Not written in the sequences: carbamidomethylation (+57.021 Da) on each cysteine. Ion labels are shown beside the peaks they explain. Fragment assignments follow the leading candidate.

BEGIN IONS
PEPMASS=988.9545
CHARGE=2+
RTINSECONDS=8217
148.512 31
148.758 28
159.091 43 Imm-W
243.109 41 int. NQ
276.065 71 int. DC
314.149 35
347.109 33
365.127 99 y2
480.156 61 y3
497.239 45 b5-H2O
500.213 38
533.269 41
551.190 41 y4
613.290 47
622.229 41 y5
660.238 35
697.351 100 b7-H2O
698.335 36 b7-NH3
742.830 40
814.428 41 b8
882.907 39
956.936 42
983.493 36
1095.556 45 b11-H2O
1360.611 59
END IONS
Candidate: ESLNASIVDAINQAADCW
Probability: 90%
Theoretical neutral mass: 1975.8946 Da; Error: -0.1 ppm; Bonds covered: 5 of 17; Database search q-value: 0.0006; Taxon: Homo sapiens; Termini: one end was not made by the enzyme; Residues whose order the peaks leave open: E1-V8, D9-Q13, C17-W18

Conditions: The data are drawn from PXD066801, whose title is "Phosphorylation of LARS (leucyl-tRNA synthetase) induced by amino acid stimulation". Source species: Homo sapiens. Conditions of this sample: strain: HEK293T; material: cells; genotype: overexpression of FLAG-tagged LARS; extract: anti-FLAG affinity purification, in-gel digest of LARS band. The peptides result from digestion with trypsin. Note that the instrument was Orbitrap Eclipse.